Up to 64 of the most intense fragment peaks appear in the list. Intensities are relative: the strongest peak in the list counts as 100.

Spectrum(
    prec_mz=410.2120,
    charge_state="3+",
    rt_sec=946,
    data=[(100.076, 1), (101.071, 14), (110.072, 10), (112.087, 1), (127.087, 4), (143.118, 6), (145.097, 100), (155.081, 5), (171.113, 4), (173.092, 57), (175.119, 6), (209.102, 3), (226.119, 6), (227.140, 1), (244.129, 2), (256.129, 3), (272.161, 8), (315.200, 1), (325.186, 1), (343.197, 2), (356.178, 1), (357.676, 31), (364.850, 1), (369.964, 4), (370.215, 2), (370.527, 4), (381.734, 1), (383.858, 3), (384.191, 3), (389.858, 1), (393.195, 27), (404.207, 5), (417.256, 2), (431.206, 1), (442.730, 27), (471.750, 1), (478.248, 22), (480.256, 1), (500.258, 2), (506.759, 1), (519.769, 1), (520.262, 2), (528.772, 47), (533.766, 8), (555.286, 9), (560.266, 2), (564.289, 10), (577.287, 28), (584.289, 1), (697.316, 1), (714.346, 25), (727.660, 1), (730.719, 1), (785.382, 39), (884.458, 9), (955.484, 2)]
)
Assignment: TATAVAHC(cam)K(gg)R
Conf.: confident
Chemical formula: C49H85N19O16S; Intensity explained: 89%; Backbone bonds with an ion: 9 of 9; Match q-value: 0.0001; From protein: Small ribosomal subunit protein uS9 (Rps16, P14131); Species: Mus musculus; Residues the ladder does not order: none
Identified fragments: 145.097 = a(2), 173.092 = b(2), 528.772 = y(8)²⁺, 785.382 = y(5), 357.676 = y(4)²⁺, 577.287 = y(3), 393.195 = y(5)²⁺, 442.730 = y(6)²⁺, 714.346 = y(4), 478.248 = y(7)²⁺, 564.289 = y(9)²⁺, 110.072 = imm(H), 555.286 = y(9)-H2O²⁺, 884.458 = y(6), 272.161 = internal-TAV, 175.119 = y(1), 226.119 = internal-ATA-H2O, 143.118 = internal-AV-CO, 155.081 = b(2)-H2O, 404.207 = parent-H2O³⁺, 171.113 = internal-AV, 256.129 = b(3)-H2O, 209.102 = internal-AH, 343.197 = internal-ATAV, 520.262 = y(8)-NH3²⁺, 244.129 = internal-ATA, 417.256 = y(2), 955.484 = y(7), 697.316 = y(4)-NH3, 519.769 = y(8)-H2O²⁺, 112.087 = imm(R-NH3)

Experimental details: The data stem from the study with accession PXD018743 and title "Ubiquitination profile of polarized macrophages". Species: Mus musculus. Recorded for this sample: material: macrophages; treatment: vehicle (PBS); extract: K-ε-GG ubiquitin remnant peptide enrichment. enzyme=trypsin. Fragmentation was carried out by HCD, with Q Exactive as the instrument.